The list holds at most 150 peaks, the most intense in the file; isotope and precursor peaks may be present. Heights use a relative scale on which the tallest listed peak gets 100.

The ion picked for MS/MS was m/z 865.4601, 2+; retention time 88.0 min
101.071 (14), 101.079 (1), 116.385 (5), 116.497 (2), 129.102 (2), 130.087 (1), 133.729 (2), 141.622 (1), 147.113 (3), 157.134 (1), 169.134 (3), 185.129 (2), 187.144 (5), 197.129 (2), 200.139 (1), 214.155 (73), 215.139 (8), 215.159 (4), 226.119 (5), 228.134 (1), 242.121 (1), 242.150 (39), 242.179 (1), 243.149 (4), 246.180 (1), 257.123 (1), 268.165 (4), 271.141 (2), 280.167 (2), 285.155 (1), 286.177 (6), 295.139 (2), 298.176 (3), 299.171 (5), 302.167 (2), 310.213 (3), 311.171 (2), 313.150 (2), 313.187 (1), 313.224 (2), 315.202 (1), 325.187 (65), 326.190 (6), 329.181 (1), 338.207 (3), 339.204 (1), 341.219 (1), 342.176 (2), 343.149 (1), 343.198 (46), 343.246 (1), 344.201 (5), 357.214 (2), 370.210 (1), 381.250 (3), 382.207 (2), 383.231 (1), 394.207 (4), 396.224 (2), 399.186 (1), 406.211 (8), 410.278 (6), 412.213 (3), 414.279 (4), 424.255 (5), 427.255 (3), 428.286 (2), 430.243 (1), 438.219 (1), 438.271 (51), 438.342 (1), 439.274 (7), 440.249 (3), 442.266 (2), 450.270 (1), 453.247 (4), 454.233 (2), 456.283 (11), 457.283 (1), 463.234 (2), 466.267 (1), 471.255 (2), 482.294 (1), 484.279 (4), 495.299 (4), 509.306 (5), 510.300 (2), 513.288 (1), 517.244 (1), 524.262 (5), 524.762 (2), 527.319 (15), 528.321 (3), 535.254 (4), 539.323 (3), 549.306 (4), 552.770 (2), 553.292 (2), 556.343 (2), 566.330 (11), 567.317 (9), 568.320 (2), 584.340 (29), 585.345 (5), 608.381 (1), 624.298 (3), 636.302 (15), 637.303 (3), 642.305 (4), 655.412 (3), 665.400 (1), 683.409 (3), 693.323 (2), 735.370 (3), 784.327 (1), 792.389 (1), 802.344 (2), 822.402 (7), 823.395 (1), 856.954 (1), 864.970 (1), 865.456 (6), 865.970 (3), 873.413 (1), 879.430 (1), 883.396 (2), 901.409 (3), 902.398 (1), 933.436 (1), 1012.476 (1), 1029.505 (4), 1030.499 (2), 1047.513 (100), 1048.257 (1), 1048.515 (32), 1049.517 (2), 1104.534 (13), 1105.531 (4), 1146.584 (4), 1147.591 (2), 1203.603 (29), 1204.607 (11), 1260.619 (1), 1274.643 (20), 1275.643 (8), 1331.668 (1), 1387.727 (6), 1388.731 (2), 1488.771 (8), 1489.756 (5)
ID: (cam)-AITIAGVPQSVTEC(cam)VK
ID confidence: moderate, 65%
Neutral mass: 1728.906 Da
Identified fragments: y1 = 147.113; y2 = 246.180; y3 = 406.211; y4 = 535.254; y5 = 636.302; y6 = 735.370; y7 = 822.402; y9 = 1047.513; y9²⁺ = 524.262; y10 = 1146.584; y11 = 1203.603; y12 = 1274.643; y13 = 1387.727; y14 = 1488.771; b2 = 242.150; b3 = 343.198; b4 = 456.283; b5 = 527.319; b6 = 584.340; b7 = 683.409; y1-H2O = 129.102; y1-NH3 = 130.087; y4-H2O = 517.244; y8-NH3 = 933.436; y9-H2O = 1029.505; b3-H2O = 325.187; b4-H2O = 438.271; b5-H2O = 509.306; b6-H2O = 566.330; b7-H2O = 665.400; a1 = 101.071; a2 = 214.155; a3 = 315.202; a4 = 428.286; a6 = 556.343; a7 = 655.412; precursor-NH3²⁺ = 856.954; precursor²⁺ = 865.456; internal IA-CO = 157.134; internal VP-CO = 169.134; internal IA = 185.129; internal IT-CO = 187.144; internal VP = 197.129; internal IT = 215.139; internal PQ = 226.119; internal AGV = 228.134; internal TIA-H2O = 268.165; internal TIA = 286.177; internal PQS-H2O = 295.139; internal PQS = 313.150; internal IAGV = 341.219; internal GVPQ = 382.207; internal PQSVTE = 642.305; a2 M+1 = 215.159; b3-H2O M+1 = 326.190; b3 M+1 = 344.201; b4-H2O M+1 = 439.274; b4 M+1 = 457.283; y9²⁺ M+1 = 524.762; b5 M+1 = 528.321; b6 M+1 = 585.345; y5 M+1 = 637.303; y9-H2O M+1 = 1030.499; y9 M+1 = 1048.515; y9 M+2 = 1049.517; y10 M+1 = 1147.591; y11 M+1 = 1204.607; y12 M+1 = 1275.643; y13 M+1 = 1388.731

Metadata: Sample source (organism): Homo sapiens. The study maps RNA-binding proteins (the RBPome) of primary T helper cells by UV crosslinking followed by oligo-dT RNA interactome capture and orthogonal organic phase separation. This human RNA interactome capture subset compares UV-crosslinked with non-crosslinked CD4+ T cell blasts cultured under TH0 conditions from separate donors, plus one induced regulatory T cell sample. Conditions of this sample: material: CD4+ T helper cells (TH0 culture); treatment: UV crosslinking; extract: oligo-dT RNA interactome capture eluate, RNase treated. Digest: trypsin. MS2 spectra: HCD, acquired on Q Exactive HF.